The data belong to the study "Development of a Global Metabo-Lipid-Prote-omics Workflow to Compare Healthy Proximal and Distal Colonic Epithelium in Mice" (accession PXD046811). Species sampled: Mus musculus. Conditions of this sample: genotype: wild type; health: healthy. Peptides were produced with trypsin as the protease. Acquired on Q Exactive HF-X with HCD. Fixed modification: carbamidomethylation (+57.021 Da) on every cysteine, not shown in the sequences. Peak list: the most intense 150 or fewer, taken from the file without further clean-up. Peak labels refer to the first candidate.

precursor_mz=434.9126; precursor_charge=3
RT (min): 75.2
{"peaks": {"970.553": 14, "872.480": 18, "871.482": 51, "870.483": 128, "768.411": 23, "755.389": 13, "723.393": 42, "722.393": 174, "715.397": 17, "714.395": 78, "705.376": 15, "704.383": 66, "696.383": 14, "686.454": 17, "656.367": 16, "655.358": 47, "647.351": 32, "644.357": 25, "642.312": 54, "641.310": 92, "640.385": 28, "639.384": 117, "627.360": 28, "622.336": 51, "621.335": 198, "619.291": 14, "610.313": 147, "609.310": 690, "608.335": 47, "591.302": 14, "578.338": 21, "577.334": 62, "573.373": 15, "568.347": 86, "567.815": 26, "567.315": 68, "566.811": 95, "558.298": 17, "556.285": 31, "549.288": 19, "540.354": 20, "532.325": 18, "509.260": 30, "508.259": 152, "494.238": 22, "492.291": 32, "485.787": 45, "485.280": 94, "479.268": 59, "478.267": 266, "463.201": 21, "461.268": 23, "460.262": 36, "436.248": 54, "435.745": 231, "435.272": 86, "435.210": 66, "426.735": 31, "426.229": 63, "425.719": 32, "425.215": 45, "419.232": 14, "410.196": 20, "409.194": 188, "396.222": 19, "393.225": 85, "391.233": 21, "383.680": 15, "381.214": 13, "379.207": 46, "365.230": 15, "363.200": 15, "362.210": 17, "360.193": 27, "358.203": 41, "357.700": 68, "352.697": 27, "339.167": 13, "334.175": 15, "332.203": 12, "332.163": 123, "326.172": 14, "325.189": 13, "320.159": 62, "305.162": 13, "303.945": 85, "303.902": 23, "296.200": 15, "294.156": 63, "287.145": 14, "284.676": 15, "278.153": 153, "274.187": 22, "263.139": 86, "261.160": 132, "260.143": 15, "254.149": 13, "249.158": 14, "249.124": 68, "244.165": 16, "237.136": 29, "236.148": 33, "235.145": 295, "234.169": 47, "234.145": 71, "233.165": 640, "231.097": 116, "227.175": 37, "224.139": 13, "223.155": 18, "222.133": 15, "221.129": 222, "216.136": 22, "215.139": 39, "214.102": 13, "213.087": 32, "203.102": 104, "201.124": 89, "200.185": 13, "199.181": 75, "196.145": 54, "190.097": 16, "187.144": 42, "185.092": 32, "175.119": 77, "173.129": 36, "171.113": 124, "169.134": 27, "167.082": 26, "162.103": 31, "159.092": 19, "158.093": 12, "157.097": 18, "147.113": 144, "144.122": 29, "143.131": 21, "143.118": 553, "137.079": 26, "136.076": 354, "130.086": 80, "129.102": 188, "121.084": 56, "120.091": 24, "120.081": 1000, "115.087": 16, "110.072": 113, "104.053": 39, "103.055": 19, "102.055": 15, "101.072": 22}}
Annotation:
- y(1), 147.11
- y(2), 234.15
- y(3), 381.21
- y(4), 478.27
- y(5), 577.33
- y(6), 714.40
- y(6)++, 357.70
- y(8), 870.48
- y(9)++, 485.28
- y(10)++, 566.81
- b(2), 171.11
- b(3), 334.18
- y(1)-H2O, 129.10
- y(1)-NH3, 130.09
- y(2)-H2O, 216.14
- y(3)-H2O, 363.20
- y(6)-H2O, 696.38
- y(10)-NH3++, 558.30
- a(2), 143.12
- int. GVH, 294.16
- int. YVG, 320.16
- int. PFS, 332.16
- int. VYV, 362.21
- int. VGVH, 393.23
- int. VYVG, 419.23
- imm H, 110.07
- imm F, 120.08
- imm Y, 136.08
- imm F isotope, 121.08
- imm Y isotope, 137.08
- a(2) isotope, 144.12
- y(6)++ isotope, 358.20
- y(4) isotope, 479.27
- y(10)++ isotope, 567.32
- y(10)++ 2nd isotope, 567.82
- y(5) isotope, 578.34
- y(6) isotope, 715.40
- y(8) isotope, 871.48
- y(8) 2nd isotope, 872.48
Sequence: AVYVGVHVPFSK, probability 99%
PTMs: none; Bond coverage: 9 of 11; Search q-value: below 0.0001; Taxon: Mus musculus